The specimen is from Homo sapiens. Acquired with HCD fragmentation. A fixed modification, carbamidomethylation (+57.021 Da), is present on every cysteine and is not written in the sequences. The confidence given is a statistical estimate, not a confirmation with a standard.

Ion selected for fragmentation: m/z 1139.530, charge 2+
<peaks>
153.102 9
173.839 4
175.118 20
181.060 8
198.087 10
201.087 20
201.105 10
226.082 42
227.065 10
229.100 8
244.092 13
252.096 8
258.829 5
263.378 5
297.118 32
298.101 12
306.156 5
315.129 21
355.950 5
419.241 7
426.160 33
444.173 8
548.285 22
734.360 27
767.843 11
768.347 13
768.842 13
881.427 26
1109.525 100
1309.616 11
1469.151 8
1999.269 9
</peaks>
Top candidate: (carb)-QQ(deam)GLVRQDAEPMFWEIMR
Assignment confidence: 0.30
Alternatives: (carb)-QQGLVRQ(deam)DAEPMFWEIMR (prob. 0.25); (carb)-Q(deam)QGLVRQDAEPMFWEIMR (prob. 0.20); (carb)-QQGLVRQDAEPMFWEIMR picked at isotope +1 (prob. 0.10)
From protein: Guanine nucleotide exchange factor for Rab-3A (RAB3IL1, Q8TBN0) | Organism: Homo sapiens | Measured neutral mass: 2277.045 Da
Fragment ions for the first candidate: 175.118 = y1; 201.087 = int. AE; 201.105 = int. PM-CO; 229.100 = int. PM; 244.092 = int. QD; 306.156 = y2; 315.129 = int. QDA; 419.241 = y3; 444.173 = int. QDAE; 548.285 = y4; 734.360 = y5; 767.843 = y12-H2O^2+; 768.347 = y12-H2O^2+ 13C; 881.427 = y6; 1109.525 = y8; 1309.616 = y10